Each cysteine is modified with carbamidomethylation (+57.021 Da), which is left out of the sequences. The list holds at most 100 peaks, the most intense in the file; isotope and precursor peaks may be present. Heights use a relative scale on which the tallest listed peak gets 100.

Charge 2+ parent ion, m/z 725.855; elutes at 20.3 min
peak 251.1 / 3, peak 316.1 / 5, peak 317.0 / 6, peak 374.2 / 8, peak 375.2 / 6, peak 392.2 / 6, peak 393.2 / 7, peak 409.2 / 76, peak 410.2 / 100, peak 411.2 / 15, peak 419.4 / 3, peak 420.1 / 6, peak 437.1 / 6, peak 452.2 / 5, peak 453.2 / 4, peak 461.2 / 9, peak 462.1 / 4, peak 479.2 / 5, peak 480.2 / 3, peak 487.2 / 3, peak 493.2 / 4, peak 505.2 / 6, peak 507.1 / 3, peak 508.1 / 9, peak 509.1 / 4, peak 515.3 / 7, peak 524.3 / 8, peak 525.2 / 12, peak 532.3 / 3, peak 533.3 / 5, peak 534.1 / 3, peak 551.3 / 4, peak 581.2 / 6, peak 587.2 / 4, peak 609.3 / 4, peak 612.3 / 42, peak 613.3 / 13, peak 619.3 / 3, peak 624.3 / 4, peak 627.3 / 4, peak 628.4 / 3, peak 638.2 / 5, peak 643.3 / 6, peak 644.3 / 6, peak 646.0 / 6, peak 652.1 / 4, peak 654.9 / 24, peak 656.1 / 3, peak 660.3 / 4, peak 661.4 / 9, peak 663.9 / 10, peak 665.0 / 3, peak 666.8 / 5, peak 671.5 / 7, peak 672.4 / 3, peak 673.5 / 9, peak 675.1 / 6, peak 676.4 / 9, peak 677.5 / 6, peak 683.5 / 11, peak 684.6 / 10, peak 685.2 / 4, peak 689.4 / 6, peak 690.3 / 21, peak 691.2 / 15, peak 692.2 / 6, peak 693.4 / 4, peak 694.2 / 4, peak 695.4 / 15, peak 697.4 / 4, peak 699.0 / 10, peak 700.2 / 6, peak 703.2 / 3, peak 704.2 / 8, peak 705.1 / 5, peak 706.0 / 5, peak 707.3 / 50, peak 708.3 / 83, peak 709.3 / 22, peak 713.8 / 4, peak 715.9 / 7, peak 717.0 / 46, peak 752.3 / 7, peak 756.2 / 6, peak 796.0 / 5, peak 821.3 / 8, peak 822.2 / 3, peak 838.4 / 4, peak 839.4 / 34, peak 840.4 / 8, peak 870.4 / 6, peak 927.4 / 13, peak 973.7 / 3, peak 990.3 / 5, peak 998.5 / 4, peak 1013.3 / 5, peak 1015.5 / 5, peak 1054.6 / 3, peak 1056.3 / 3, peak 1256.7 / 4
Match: AAPAAAAGGGGSPPQDR (prob. 0.99)
Modifications: none; Monoisotopic mass: 1449.6961 Da
What each peak is:
515.3 y4
612.3 y5
699.0 y6
870.4 y9
927.4 y10
998.5 y11
654.9 y15++
690.3 y16++
524.3 b7
581.2 b8
638.2 b9
695.4 b10
752.3 b11
839.4 b12
821.3 b12-H2O
1015.5 b14-H2O
717.0 precursor-H2O++
613.3 y5 isotope
700.2 y6 isotope
822.2 b12-H2O isotope
840.4 b12 isotope

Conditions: The peptides come from proteins digested with trypsin. Fragmentation | CID. Fragment masses are of low resolution, good to about 0.5 m/z.